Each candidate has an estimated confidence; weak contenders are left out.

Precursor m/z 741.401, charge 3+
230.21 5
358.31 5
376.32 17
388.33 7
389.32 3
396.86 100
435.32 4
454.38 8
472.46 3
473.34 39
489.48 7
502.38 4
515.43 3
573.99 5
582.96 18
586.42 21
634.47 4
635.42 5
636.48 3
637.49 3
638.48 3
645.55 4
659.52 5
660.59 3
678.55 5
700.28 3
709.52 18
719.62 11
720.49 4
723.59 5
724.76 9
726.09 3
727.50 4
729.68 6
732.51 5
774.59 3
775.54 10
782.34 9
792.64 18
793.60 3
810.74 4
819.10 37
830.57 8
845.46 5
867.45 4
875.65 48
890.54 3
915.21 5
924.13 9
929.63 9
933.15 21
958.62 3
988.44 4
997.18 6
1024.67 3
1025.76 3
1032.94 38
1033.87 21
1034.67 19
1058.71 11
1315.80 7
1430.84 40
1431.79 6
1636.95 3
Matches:
1. [TMT6plex]-QDIPFVEQEDPYRK[TMT6plex]: 99%
Mods: a TMT 6/10/11-plex tag on the N-terminus and a TMT 6/10/11-plex tag on K14 | Elemental formula: C95[13C]8H158N22[15N]2O30 | Share of listed intensity explained: 65% | Cleavages seen: 9 of 13 | Protein match: Transmembrane protein 131-like (TMEM131L, A2VDJ0) | Residues: 1182-1195 | Organism: Homo sapiens
Annotated peaks: [(358.31, "b1"), (376.32, "y1"), (396.86, "y4++"), (454.38, "y5++"), (473.34, "b2"), (515.43, "y2-NH3"), (573.99, "y7-H2O++"), (582.96, "y7++"), (586.42, "b3"), (678.55, "y3-NH3"), (774.59, "y4-H2O"), (775.54, "y4-NH3"), (792.64, "y4"), (793.60, "y4 isotope"), (819.10, "y11++"), (830.57, "b5"), (875.65, "y12++"), (890.54, "y5-NH3"), (915.21, "b13-H2O++"), (924.13, "b13++ or y13-H2O++"), (929.63, "b6"), (933.15, "y13++"), (1058.71, "b7"), (1315.80, "b9"), (1430.84, "b10"), (1431.79, "b10 isotope"), (1636.95, "y11")]

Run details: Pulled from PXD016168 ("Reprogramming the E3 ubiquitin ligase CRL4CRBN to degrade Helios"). The specimen is from Homo sapiens. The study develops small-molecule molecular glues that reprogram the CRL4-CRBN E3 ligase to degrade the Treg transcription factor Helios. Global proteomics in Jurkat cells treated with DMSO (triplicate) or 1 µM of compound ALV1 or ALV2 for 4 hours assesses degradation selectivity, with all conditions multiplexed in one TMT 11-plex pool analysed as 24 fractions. Conditions of this sample: run type: fraction series; strain: Jurkat; material: cells; health: T-cell acute lymphoblastic leukemia cell line; time: 4 hours; tmt channels: vehicle (DMSO) x3, ALV1 1 µM, ALV2 1 µM; fraction: 17. The digest was prepared with trypsin. Instrument used: Orbitrap Fusion Lumos. Fragmentation used: CID. Fragment masses are of low resolution, good to about 0.5 m/z.